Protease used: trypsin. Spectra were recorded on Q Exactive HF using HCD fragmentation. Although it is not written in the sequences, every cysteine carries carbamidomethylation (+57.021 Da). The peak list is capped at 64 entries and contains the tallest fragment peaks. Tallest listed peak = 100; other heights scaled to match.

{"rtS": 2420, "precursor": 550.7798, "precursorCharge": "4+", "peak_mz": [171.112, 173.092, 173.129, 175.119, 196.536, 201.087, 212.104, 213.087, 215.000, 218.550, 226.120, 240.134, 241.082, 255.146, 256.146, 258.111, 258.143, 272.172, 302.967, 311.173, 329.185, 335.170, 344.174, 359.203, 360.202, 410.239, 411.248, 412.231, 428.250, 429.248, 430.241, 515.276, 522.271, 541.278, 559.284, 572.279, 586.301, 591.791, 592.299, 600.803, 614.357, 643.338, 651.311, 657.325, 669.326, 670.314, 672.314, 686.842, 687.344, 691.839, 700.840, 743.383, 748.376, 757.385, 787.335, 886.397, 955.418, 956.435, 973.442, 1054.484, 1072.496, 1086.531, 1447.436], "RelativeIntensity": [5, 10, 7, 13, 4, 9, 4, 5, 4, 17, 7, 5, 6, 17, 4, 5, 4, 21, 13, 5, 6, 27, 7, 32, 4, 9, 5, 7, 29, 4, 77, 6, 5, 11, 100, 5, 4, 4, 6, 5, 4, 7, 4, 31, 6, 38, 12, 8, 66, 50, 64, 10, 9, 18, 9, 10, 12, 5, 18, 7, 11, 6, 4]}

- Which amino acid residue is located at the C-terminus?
  Residue: arginine (R).

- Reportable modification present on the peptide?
  No, there is none to report.

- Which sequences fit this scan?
  AEKVSVDAGRGGGESLQEASPR [secure, 99%]

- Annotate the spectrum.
  173.092 → a2
175.119 → y1
201.087 → b2
255.146 → y2-NH3
258.143 → b5^2
272.172 → y2
311.173 → b3-H2O
329.185 → b3
335.170 → y6-H2O^2
344.174 → y6^2
359.203 → y3
410.239 → b4-H2O
412.231 → y4-H2O
428.250 → b4
430.241 → y4
515.276 → b5
541.278 → y5-H2O
559.284 → y5
614.357 → b6
657.325 → b14^2
669.326 → y6-H2O
670.314 → y6-NH3
687.344 → y6
691.839 → b15-H2O^2
700.840 → b15^2
748.376 → b16-H2O^2
757.385 → b16^2

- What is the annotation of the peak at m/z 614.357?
  m/z 614.357 is b6: the first 6 residues (AEKVSV), charge 1+.

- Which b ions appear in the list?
  b2, b3, b4, b5, b6, b14, b15 and b16.

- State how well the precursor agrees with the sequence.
  Taking 550.7793 as the calculated m/z, the error equals +1.0 ppm.